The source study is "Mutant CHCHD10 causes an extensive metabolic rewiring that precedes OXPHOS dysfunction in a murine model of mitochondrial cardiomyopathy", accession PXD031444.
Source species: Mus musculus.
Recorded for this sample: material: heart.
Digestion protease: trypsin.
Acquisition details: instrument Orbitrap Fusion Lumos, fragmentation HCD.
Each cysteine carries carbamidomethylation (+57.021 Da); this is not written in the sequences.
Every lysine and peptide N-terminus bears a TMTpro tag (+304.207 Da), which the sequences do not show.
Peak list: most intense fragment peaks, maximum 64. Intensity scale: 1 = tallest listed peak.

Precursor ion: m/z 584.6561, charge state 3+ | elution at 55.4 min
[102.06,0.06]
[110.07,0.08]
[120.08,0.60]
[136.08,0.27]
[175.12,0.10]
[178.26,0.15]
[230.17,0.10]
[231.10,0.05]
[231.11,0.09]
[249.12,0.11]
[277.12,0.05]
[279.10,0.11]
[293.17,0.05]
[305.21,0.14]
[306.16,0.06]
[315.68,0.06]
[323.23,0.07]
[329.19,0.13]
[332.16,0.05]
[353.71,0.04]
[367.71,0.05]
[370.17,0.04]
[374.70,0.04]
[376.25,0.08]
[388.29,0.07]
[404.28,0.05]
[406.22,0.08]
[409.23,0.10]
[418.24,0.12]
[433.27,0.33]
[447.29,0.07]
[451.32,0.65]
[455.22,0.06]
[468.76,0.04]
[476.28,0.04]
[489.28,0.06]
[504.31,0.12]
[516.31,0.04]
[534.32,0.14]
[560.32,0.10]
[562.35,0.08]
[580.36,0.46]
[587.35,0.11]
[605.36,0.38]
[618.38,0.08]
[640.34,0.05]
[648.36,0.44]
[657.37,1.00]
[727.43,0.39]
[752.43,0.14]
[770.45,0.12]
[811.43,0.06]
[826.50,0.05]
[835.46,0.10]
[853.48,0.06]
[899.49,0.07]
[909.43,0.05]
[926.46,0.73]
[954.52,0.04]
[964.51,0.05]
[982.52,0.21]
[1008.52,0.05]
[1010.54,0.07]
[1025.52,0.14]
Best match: QTNYDVFEK
Assignment confidence: 0.99
Modified residues: only the fixed ones
Theoretical neutral mass: 1750.9387 Da
Mass error: +4.4 ppm
Explained intensity: 51%
From protein: Small ribosomal subunit protein uS15m (Mrps15, Q9DC71)
Taxon: Mus musculus
Order not fixed by the main ion series: none
Fragment ions:
102.06,E immonium
120.08,F immonium
136.08,Y immonium
249.12,internal FE-CO
277.12,internal FE
279.10,internal YD
305.21,intact tag
433.27,b(1)
451.32,y(1)
516.31,b(2)-H2O
534.32,b(2)
562.35,y(2)-H2O
580.36,y(2)
648.36,b(3)
727.43,y(3)
811.43,b(4)
826.50,y(4)
909.43,b(5)-NH3
926.46,b(5)
1025.52,b(6)